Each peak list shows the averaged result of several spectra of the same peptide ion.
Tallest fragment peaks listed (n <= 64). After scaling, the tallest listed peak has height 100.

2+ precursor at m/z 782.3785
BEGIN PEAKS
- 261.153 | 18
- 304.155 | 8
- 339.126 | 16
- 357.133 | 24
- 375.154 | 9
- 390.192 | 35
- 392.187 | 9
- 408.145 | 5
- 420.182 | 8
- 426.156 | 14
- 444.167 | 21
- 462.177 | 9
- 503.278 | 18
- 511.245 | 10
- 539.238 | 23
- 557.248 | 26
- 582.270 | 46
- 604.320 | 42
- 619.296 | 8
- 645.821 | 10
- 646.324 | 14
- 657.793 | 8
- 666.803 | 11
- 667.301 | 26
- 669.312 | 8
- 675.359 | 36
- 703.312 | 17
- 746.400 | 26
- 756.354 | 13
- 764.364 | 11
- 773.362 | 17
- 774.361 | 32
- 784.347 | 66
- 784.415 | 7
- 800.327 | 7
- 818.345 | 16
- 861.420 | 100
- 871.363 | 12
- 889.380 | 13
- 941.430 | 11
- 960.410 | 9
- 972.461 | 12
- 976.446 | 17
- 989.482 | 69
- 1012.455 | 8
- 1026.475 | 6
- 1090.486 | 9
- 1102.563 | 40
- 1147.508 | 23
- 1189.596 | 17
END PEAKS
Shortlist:
* EGSTSLQDAATIENK, probability 99%
Mods: none
Elemental formula: C63H106N18O28
Calculated monoisotopic mass: 1562.7424 Da
Cleavages seen: 11 of 14
Order not fixed by the main ion series: E1-S3, N14-K15
Peak identities:
261.153,y(2)
357.133,b(4)-H2O
375.154,b(4)
390.192,y(3)
444.167,b(5)-H2O
462.177,b(5)
503.278,y(4)
557.248,b(6)-H2O
604.320,y(5)
645.821,y(12)^2
646.324,y(12)^2 iso1
675.359,y(6)
703.312,b(7)
746.400,y(7)
773.362,precursor-H2O^2
800.327,b(8)-H2O
818.345,b(8)
861.420,y(8)
871.363,b(9)-H2O
889.380,b(9)
960.410,b(10)
972.461,y(9)-NH3
989.482,y(9)
1102.563,y(10)
1189.596,y(11)

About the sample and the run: The sample under study is from Zea mays. MS/MS fragmentation: CID.